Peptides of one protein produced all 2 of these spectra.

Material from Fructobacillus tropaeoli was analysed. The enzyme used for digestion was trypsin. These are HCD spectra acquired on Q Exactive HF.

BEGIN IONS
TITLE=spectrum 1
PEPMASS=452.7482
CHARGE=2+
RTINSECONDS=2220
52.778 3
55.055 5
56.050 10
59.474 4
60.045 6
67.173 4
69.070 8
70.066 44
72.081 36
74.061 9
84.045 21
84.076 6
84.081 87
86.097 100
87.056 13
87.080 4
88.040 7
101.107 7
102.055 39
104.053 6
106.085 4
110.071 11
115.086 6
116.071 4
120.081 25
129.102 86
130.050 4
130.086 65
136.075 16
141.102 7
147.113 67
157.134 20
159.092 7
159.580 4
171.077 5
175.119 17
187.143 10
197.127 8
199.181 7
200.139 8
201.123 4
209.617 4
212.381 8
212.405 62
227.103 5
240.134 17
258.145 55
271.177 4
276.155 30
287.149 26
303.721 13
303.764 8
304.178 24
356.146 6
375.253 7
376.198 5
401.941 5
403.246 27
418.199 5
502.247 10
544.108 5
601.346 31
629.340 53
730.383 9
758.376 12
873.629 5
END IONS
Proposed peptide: FRVPEEK
Est. probability: 0.85
Other candidates: none
Annotated peaks:
147.11 → y1
276.16 → y2
502.25 → y4
304.18 → b2
403.25 → b3
629.34 → b5
758.38 → b6
129.10 → y1-H2O
130.09 → y1-NH3
258.15 → y2-H2O
287.15 → b2-NH3
375.25 → a3
601.35 → a5
730.38 → a6
356.15 → int PEE
70.07 → imm(P)
72.08 → imm(V)
84.05 → imm(E-H2O)
84.08 → imm(K-NH3)
101.11 → imm(K)
102.06 → imm(E)
120.08 → imm(F)

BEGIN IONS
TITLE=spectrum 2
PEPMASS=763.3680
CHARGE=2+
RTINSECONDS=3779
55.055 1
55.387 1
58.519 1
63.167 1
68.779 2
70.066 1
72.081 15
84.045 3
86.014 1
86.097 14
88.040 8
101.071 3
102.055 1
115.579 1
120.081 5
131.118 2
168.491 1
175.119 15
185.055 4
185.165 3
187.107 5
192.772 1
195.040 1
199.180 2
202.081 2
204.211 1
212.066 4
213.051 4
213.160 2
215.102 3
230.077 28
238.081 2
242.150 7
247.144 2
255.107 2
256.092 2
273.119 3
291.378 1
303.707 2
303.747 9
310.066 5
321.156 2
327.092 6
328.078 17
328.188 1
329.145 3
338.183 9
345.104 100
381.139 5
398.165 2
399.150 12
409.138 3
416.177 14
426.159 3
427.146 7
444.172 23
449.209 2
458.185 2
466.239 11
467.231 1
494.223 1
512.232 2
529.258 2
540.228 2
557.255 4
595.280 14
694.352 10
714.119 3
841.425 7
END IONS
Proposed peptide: DNDVLQFVEQYR
Est. probability: 0.99
Other candidates: none
Annotated peaks:
175.12 → y1
338.18 → y2
466.24 → y3
595.28 → y4
694.35 → y5
841.43 → y6
230.08 → b2
345.10 → b3
444.17 → b4
557.26 → b5
321.16 → y2-NH3
449.21 → y3-NH3
212.07 → b2-H2O
213.05 → b2-NH3
327.09 → b3-H2O
328.08 → b3-NH3
426.16 → b4-H2O
427.15 → b4-NH3
540.23 → b5-NH3
88.04 → a1
202.08 → a2
416.18 → a4
529.26 → a5
185.17 → int VL-CO
187.11 → int DV-CO
213.16 → int VL
215.10 → int DV
242.15 → int LQ
247.14 → int FV
328.19 → int DVL
329.15 → int NDV
72.08 → imm(V)
84.05 → imm(E-H2O)
86.10 → imm(L/I)
101.07 → imm(Q)
102.06 → imm(E)
120.08 → imm(F)

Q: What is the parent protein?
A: Glutamate--tRNA ligase (gltX, A0ABM9N0E0).

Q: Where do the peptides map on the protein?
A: FRVPEEK (163-169), DNDVLQFVEQYR (265-276).

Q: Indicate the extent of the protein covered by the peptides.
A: Out of 498 residues, 19; that is 4%.